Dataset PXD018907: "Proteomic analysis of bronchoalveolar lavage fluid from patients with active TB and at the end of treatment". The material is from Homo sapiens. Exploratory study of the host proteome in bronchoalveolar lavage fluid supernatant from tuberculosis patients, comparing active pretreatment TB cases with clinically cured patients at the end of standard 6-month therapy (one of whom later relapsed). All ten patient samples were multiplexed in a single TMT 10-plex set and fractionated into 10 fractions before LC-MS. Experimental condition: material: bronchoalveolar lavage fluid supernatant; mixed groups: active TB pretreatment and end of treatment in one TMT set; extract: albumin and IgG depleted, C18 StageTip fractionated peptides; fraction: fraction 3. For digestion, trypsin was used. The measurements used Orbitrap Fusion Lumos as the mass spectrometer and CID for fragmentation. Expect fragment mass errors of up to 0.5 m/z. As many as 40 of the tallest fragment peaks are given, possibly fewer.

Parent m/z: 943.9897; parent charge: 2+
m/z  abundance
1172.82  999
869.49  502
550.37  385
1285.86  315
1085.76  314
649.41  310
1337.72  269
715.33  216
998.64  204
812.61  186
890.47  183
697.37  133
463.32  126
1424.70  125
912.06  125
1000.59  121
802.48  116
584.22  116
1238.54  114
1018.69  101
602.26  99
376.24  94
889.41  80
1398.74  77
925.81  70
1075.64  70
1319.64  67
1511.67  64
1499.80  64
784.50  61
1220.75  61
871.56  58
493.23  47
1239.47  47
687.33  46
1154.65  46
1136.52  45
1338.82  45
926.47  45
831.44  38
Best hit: GGC[+57.0215]ITLISSEGYVSSK[+229.1629]
ID confidence: 99%
Molecular formula: C78[13C]4H136N19[15N]O28S
Calculated mass: 1885.9658 Da
Matched intensity: 91%
Cleavages seen: 12 of 15
From protein: Polymeric immunoglobulin receptor (PIGR, P01833)
Taxon: Homo sapiens
Order not shown by the fragments: G1-I4
Explained peaks: 376.24 is y_1; 463.32 is y_2; 550.37 is y_3; 584.22 is b_6-H2O; 602.26 is b_6; 649.41 is y_4; 687.33 is a_7; 697.37 is b_7-H2O; 715.33 is b_7; 784.50 is b_8-H2O; 802.48 is b_8; 812.61 is y_5; 869.49 is y_6; 871.56 is b_9-H2O; 889.41 is b_9; 998.64 is y_7; 1000.59 is b_10-H2O; 1018.69 is b_10; 1075.64 is b_11; 1085.76 is y_8; 1154.65 is y_9-H2O; 1172.82 is y_9; 1220.75 is b_12-H2O; 1238.54 is b_12; 1239.47 is b_12 isotope; 1285.86 is y_10; 1319.64 is b_13-H2O; 1337.72 is b_13; 1338.82 is b_13 isotope; 1398.74 is y_11; 1424.70 is b_14; 1499.80 is y_12; 1511.67 is b_15